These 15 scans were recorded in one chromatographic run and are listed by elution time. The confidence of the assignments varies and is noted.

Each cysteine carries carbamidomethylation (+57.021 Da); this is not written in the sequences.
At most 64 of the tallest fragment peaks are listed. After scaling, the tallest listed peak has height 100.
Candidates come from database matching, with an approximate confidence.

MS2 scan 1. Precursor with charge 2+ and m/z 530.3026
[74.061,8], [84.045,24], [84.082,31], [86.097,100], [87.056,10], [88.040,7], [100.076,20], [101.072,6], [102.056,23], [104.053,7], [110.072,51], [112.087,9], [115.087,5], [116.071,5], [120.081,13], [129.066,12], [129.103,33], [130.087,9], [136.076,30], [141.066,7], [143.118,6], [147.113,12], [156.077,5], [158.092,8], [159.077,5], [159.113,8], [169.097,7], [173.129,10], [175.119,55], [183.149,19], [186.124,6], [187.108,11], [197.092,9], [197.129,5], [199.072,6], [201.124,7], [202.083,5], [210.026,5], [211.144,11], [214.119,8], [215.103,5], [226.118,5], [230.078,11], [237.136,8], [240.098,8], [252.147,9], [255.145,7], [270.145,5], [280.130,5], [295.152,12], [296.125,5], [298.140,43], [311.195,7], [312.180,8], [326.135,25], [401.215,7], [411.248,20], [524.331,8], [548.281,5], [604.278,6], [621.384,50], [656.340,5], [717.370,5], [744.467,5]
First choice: unassigned

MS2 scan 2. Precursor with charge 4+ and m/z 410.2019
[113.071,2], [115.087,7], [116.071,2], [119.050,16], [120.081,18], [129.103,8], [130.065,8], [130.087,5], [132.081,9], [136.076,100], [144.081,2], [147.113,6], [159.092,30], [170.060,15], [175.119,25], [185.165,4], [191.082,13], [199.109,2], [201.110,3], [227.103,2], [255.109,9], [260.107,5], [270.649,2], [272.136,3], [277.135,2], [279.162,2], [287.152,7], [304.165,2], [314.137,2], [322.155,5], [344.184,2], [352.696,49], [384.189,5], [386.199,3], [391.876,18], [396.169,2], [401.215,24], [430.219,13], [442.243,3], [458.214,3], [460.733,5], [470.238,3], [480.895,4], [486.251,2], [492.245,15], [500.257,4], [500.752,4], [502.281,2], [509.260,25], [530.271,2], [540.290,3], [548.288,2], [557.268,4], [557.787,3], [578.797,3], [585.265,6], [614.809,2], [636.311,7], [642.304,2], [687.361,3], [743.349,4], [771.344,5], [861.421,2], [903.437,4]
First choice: YWDRPSEFRPER (near certain)
Theoretical neutral mass: 1636.7746 Da
Intensity explained: 69%
Labelled peaks: immonium F = 120.081 | immonium Y = 136.076 | immonium W = 159.092 | y1+ = 175.119 | int(PE-CO) = 199.109 | y3++ = 201.110 | int(PE) = 227.103 | y4-NH3++ = 270.649 | int(DR) = 272.136 | y4++ = 279.162 | y2+ = 304.165 | int(PSE) = 314.137 | a2+ = 322.155 | y5-NH3++ = 344.184 | y5++ = 352.696 | y3-NH3+ = 384.189 | y9+++ = 391.876 | y3+ = 401.215 | y10+++ = 430.219 | int(WDR) = 458.214 | y7++ = 460.733 | int(RPSE) = 470.238 | y11+++ = 492.245 | y8-H2O++ = 500.257 | y8++ = 509.260 | int(EFRP) = 530.271 | y4-NH3+ = 540.290 | y9-NH3++ = 578.797 | y10-NH3++ = 636.311 | y5-NH3+ = 687.361 | y7-NH3+ = 903.437

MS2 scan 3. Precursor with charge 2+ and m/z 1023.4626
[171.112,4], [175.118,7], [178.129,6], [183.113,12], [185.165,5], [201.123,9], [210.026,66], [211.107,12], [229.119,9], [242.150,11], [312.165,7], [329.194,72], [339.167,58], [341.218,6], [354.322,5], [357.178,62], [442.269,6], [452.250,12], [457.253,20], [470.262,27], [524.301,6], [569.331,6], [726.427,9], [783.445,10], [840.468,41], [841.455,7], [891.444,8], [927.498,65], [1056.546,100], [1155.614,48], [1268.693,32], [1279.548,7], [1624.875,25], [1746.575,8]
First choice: no peptide assigned

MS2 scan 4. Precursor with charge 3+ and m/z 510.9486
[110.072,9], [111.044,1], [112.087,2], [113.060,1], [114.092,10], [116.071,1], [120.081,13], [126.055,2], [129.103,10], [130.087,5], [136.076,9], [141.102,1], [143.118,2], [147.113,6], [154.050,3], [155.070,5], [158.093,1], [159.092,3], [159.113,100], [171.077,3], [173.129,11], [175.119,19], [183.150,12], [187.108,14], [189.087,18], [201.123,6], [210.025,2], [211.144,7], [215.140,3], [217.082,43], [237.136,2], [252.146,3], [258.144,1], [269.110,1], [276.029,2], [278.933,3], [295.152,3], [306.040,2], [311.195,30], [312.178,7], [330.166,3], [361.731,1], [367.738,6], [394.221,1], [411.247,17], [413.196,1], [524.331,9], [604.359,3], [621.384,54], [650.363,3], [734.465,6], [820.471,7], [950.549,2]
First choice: LITHRIPYTSSDK (long shot)
Labelled peaks: immonium H = 110.072 | immonium R-NH3 = 112.087 | y1-H2O+ = 129.103 | y1-NH3+ = 130.087 | immonium Y = 136.076 | y1+ = 147.113 | b5++ = 311.195 | b6++ = 367.738 | b5-NH3+ = 604.359 | b5+ = 621.384 | b6+ = 734.465

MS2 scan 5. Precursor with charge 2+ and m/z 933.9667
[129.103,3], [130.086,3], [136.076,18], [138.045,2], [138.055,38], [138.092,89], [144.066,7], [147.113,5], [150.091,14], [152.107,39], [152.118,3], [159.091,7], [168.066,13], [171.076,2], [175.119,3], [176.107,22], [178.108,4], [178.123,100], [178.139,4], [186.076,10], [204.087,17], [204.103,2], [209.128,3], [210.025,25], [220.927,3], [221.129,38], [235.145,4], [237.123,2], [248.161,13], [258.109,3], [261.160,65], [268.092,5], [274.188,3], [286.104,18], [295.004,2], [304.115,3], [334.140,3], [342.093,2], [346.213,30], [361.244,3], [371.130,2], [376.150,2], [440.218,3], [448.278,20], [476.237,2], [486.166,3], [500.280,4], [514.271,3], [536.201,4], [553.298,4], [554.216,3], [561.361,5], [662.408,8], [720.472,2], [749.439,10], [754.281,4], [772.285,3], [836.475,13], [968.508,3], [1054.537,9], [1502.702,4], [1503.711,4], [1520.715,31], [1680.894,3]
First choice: none found

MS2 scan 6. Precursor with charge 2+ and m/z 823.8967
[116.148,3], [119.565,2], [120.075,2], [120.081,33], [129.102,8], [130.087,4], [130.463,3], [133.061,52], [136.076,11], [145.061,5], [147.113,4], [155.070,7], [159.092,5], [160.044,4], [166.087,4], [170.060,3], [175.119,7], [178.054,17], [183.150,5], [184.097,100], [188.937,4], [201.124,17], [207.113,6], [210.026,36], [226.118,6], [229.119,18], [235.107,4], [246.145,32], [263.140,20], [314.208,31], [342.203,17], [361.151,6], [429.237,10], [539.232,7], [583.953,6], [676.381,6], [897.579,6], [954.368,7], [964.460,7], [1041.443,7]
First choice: no confident match

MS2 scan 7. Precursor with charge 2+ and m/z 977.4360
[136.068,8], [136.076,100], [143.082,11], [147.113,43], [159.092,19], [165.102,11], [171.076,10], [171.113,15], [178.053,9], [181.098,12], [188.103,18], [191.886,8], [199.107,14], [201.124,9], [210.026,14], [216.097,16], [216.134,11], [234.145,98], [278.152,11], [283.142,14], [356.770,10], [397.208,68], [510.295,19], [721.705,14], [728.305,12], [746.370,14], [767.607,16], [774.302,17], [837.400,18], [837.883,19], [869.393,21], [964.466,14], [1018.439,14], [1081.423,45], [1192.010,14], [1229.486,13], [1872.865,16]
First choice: unassigned

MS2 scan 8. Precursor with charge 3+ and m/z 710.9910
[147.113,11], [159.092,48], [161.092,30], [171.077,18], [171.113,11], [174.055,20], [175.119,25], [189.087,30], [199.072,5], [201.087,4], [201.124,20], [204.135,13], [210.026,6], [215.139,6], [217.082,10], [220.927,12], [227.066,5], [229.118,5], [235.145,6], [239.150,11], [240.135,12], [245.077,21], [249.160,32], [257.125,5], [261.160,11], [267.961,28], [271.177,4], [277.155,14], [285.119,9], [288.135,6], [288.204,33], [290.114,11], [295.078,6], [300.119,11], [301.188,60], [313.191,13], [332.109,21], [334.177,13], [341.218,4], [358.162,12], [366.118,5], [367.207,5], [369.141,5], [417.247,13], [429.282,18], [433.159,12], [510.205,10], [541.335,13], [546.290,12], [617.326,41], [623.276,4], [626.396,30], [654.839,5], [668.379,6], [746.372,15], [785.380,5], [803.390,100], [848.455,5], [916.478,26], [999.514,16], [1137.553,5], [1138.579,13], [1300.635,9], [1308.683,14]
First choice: WTNSTISM[Oxidation]MM[Oxidation]LGEAEEIR (long shot) or WTNSTISM[Oxidation]M[Oxidation]MLGEAEEIR (long shot) or WTNSTISMM[Oxidation]M[Oxidation]LGEAEEIR (long shot)
The doubt is over which residue is modified.
Labelled peaks for the leading candidate: immonium W = 159.092 | y1+ = 175.119 | y2-NH3+ = 271.177 | b2+ = 288.135 | y2+ = 288.204 | int(SM[Oxidation]M) = 366.118 | y3+ = 417.247 | y4+ = 546.290 | y5+ = 617.326 | y6+ = 746.372 | y7-H2O+ = 785.380 | y7+ = 803.390 | y8+ = 916.478 | y9-CH4SO+ = 999.514

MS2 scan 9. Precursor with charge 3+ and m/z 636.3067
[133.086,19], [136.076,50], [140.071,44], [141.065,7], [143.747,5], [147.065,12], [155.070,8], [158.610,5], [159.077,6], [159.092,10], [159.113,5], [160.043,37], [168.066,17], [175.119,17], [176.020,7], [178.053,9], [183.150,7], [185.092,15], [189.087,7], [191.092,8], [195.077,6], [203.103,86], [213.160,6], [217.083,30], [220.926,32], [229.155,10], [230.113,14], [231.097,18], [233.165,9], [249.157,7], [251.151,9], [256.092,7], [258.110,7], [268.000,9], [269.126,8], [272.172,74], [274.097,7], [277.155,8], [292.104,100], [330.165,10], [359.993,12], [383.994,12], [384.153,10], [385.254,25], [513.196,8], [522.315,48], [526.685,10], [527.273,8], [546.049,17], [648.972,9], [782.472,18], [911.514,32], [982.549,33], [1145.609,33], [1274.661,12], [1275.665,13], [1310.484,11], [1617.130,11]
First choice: none found

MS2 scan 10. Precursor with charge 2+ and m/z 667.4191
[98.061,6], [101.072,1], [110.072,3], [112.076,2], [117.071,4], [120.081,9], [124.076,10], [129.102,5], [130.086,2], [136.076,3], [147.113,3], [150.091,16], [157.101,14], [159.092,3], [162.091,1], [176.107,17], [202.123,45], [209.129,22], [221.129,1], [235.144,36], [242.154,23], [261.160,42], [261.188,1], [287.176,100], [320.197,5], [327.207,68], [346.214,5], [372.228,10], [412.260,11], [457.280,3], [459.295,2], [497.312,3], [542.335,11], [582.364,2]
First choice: none found

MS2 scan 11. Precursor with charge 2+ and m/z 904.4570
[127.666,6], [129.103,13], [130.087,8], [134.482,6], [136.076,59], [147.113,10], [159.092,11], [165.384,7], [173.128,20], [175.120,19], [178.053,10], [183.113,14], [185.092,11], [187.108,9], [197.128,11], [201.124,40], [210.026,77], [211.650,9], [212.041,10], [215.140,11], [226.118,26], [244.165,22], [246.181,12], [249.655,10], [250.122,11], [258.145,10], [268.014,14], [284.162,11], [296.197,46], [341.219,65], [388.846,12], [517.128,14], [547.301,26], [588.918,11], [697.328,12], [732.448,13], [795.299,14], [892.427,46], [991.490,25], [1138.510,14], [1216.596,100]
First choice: LSIYDPQVTEDQIMR (very likely)
Theoretical neutral mass: 1806.8822 Da
Intensity explained: 48%
Labelled peaks: immonium Y = 136.076 | a2+ = 173.128 | y1+ = 175.120 | b2-H2O+ = 183.113 | b2+ = 201.124 | int(PQ) = 226.118 | b3-H2O+ = 296.197 | y4+ = 547.301 | y7+ = 892.427 | y8+ = 991.490 | y10+ = 1216.596

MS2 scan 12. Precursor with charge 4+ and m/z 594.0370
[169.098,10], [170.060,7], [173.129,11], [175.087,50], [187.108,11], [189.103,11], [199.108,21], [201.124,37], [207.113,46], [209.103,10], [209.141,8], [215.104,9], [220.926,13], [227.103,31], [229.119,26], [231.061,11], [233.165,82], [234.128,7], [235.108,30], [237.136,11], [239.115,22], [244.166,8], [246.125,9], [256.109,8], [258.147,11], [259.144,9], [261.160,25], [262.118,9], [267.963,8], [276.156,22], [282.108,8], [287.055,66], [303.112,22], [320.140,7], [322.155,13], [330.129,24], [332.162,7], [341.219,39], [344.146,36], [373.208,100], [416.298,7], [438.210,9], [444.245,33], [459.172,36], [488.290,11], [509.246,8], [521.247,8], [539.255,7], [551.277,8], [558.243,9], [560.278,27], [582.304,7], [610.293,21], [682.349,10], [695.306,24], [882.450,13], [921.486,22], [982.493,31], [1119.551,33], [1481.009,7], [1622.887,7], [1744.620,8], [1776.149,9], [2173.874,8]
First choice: FLFMANGIM[Oxidation]RNSELSSDAPEK (long shot) or FLFM[Oxidation]ANGIMRNSELSSDAPEK (long shot)
The doubt is over which residue is modified.
Labelled peaks for the leading candidate: y3++ = 187.108 | a2+ = 233.165 | y2-H2O+ = 258.147 | b2+ = 261.160 | y2+ = 276.156 | y3+ = 373.208 | y4+ = 444.245

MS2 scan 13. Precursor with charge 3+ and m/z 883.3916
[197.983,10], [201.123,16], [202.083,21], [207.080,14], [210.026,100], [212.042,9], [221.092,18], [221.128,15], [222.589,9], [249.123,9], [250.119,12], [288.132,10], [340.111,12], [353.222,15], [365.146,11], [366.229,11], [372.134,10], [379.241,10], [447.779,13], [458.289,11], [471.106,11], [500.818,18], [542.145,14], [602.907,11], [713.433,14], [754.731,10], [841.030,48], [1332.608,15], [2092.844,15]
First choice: no peptide assigned

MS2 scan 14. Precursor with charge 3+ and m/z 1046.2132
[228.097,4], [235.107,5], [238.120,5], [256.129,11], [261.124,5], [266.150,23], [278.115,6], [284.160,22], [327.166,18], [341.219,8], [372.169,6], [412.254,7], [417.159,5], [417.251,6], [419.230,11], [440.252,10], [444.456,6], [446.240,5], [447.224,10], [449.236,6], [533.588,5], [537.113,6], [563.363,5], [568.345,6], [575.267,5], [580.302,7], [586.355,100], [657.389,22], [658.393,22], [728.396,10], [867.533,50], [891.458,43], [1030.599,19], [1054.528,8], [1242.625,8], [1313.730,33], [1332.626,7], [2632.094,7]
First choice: unidentified

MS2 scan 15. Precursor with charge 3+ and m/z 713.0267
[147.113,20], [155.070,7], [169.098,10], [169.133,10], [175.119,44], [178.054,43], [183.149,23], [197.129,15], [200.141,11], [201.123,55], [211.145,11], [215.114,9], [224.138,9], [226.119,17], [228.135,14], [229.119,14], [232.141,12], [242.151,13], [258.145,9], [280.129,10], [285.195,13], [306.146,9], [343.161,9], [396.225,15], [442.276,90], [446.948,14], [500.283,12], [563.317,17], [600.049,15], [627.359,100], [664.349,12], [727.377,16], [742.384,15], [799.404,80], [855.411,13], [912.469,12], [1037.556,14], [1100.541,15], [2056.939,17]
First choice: QLIGPAM[Oxidation]YFGLMGDGQPIGR (very likely)
Theoretical neutral mass: 2136.0496 Da
Intensity explained: 59%
Labelled peaks: int(PA) = 169.098 | y1+ = 175.119 | int(PI-CO) = 183.149 | int(PI) = 211.145 | y2-NH3+ = 215.114 | b2-H2O+ = 224.138 | int(QP) = 226.119 | y2+ = 232.141 | b2+ = 242.151 | int(GQPI) = 396.225 | y4+ = 442.276 | b6-NH3+ = 563.317 | y6+ = 627.359 | b7+ = 727.377 | y7+ = 742.384 | y8+ = 799.404 | y11+ = 1100.541

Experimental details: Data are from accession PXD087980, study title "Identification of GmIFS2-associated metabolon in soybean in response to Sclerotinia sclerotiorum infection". Sampled organism(s): Glycine max. Sample conditions: strain: Williams 82; material: stem; genotype: GmIFS2-YFP transgenic; treatment: Sclerotinia sclerotiorum infection; extract: anti-GFP co-immunoprecipitation. The peptides come from proteins digested with trypsin. Instrument for these spectra: Q Exactive.